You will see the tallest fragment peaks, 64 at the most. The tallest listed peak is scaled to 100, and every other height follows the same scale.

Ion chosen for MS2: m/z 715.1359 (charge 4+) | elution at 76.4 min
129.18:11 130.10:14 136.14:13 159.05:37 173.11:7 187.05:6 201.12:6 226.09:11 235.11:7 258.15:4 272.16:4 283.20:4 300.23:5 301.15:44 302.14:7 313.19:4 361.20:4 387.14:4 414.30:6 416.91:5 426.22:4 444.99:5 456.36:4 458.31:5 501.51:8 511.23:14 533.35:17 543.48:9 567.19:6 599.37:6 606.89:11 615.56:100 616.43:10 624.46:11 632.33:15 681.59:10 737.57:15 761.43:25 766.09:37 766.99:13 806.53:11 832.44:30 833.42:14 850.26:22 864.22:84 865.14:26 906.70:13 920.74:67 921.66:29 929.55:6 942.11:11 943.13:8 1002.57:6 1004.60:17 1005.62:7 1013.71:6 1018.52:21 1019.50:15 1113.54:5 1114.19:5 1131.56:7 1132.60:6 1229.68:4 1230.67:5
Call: KQRGPDEEHLGILGPVIWAEVGDTIK
Match probability: 99%
Could also be: -
Modified residues: none | Precursor error: +0.4 ppm | Cleavages seen: 12 of 25 | Protein: Ceruloplasmin (Cp, Q61147) | Location: 436-461 | Observed mass: 2856.514 Da | Order not fixed by the main ion series: K1-P5, D6-G11, G22-D23, T24-K26
Fragment assignments: 129.18 (b2++ or y1-H2O+); 130.10 (y1-NH3+); 159.05 (W immonium); 361.20 (y3+); 416.91 (y8++); 458.31 (y4-H2O+); 511.23 (b14+++); 533.35 (y5+); 543.48 (b15+++); 567.19 (b5+); 624.46 (b11++); 632.33 (y6+); 737.57 (b13++); 761.43 (y7+); 766.09 (b14++); 832.44 (y8+); 833.42 (y8+ isotope); 864.22 (b16++); 920.74 (b17++); 1004.60 (b18-H2O++); 1013.71 (b18++); 1018.52 (y9+); 1019.50 (y9+ isotope); 1131.56 (y10+); 1229.68 (b11-H2O+); 1230.67 (y11+)

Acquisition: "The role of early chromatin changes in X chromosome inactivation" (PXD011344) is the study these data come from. The biological source of the sample is Mus musculus. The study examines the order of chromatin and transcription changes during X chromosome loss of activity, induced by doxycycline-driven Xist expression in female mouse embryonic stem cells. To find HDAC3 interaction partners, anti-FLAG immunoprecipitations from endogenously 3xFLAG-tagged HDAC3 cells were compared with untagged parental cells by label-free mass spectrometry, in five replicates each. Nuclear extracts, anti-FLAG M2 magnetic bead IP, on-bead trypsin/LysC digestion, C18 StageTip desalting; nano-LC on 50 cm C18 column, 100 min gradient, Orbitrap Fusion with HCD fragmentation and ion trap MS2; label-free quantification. Conditions of this sample: strain: TX1072 female embryonic stem cell line or derived clone; material: embryonic stem cell nuclear extract; extract: anti-FLAG immunoprecipitation, on-bead digest. Digestion of the proteins employed trypsin. Spectra were recorded on Orbitrap Fusion using HCD fragmentation. Fragment m/z values are accurate only to about 0.5.